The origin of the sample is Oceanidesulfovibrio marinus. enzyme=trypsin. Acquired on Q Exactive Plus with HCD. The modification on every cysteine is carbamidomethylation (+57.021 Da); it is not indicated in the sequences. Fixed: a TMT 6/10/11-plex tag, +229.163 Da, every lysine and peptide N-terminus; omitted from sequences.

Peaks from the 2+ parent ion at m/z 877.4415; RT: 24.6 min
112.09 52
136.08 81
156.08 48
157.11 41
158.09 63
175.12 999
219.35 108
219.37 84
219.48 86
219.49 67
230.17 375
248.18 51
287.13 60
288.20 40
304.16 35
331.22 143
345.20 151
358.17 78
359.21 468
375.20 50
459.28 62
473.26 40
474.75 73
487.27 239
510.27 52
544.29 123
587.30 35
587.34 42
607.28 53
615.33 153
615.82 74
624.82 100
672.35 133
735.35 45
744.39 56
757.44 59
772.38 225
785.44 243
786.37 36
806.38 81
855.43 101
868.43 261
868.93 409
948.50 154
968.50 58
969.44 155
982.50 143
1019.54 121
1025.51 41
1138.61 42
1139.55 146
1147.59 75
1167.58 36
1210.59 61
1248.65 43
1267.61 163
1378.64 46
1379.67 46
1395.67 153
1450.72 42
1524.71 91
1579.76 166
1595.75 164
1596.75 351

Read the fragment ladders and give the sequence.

For the precursor at m/z 877.4415 in charge state 2+, the neutral mass is 1752.868 Da.

Beginning at water plus a proton (19.018), read the y ions from the C-terminus:
y1 175.12: +156.10 = R
y2 304.16: +129.04 = E
y3 375.20: +71.04 = A
y5 607.28: +232.08 = perhaps M + T (order unknown)
y6 735.35: +128.07 = Q
y7 806.38: +71.03 = A
y8 969.44: +163.06 = Y
y10 1139.55: +170.11 = perhaps A + V, or G + L/I (order unknown)
y11 1210.59: +71.04 = A
y12 1267.61: +57.02 = G
y13 1395.67: +128.06 = Q
Mass difference, last y ion to MH+: 358.21 = E with the terminal +229.16

Reading from the N-terminal end, the b series starts at a proton (1.007):
b1 359.21: +358.20 = E with the terminal +229.16
b2 487.27: +128.06 = Q
b3 544.29: +57.02 = G
b4 615.33: +71.04 = A
b5 672.35: +57.02 = G
b6 785.44: +113.09 = L/I
b7 948.50: +163.06 = Y
b8 1019.54: +71.04 = A
b9 1147.59: +128.05 = Q
b10 1248.65: +101.06 = T
b12 1450.72: +202.07 = perhaps A + M, or D + S (order unknown)
b13 1579.76: +129.04 = E
From: last b ion; to: whole peptide (MH+ - H2O); difference: 156.11 = R

Between the cleavages of b 1248.65 and y 375.20, by the precursor mass: 131.03 = M

Match = EQGAGIYAQTMAER, mass (calc.) = 1752.867 Da. These steps cannot tell L from I.

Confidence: 99%
Labelled peaks: 112.09 [immonium R-NH3], 136.08 [immonium Y], 157.11 [y1-H2O+], 158.09 [y1-NH3+], 175.12 [y1+], 230.17 [intact tag], 287.13 [y2-NH3+], 304.16 [y2+], 331.22 [a1+], 358.17 [y3-NH3+], 359.21 [b1+], 375.20 [y3+], 459.28 [a2+], 487.27 [b2+], 544.29 [b3+], 607.28 [y5+], 615.33 [b4+], 672.35 [b5+], 735.35 [y6+], 757.44 [a6+], 785.44 [b6+], 806.38 [y7+], 868.43 [precursor-H2O++], 868.93 [precursor-NH3++], 948.50 [b7+], 969.44 [y8+], 1019.54 [b8+], 1139.55 [y10+], 1147.59 [b9+], 1210.59 [y11+], 1248.65 [b10+], 1267.61 [y12+], 1378.64 [y13-NH3+], 1395.67 [y13+], 1450.72 [b12+], 1579.76 [b13+]